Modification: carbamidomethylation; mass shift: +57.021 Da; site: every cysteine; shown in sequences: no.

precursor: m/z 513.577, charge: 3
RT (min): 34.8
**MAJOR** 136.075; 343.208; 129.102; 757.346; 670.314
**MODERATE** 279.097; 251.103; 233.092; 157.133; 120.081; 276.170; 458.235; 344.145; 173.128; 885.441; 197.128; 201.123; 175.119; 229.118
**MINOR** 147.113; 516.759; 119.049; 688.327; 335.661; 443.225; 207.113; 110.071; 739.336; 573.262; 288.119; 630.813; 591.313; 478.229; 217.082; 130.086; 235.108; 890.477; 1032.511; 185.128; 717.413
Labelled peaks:
175.12	y1+
343.21	y3+
458.24	y4+
573.26	y5+
670.31	y6+
335.66	y6++
757.35	y7+
885.44	y8+
443.23	y8++
1032.51	y9+
516.76	y9++
630.81	y11++
688.33	y12++
279.10	b2+
739.34	y7-H2O+
251.10	a2+
201.12	DL-CO internal
229.12	DL internal
276.17	FK internal
344.15	DLD internal
478.23	DFKS internal
120.08	imm. F
136.08	imm. Y
Best hit: YDLDFKSPDDPAR (confident, 99%)
Mods: none | Chemical formula: C68H99N17O24 | Theoretical neutral mass: 1537.7049 Da | Matched intensity: 72% | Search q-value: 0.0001 | Protein: Beta-enolase (ENO3, P13929) | Residues: 257-269 | Observed mass: 1537.709 Da

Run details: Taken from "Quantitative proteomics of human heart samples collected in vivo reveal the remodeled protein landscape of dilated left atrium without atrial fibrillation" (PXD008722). The biological source of the sample is Homo sapiens. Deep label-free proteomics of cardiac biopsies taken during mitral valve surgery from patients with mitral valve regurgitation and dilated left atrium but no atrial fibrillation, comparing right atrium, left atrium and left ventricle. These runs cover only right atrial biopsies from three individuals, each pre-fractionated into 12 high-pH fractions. Experimental condition: material: right atrium biopsy; clinical group: mitral valve regurgitation; fraction: 10. The digestion used trypsin. Spectra were recorded on Q Exactive using HCD fragmentation.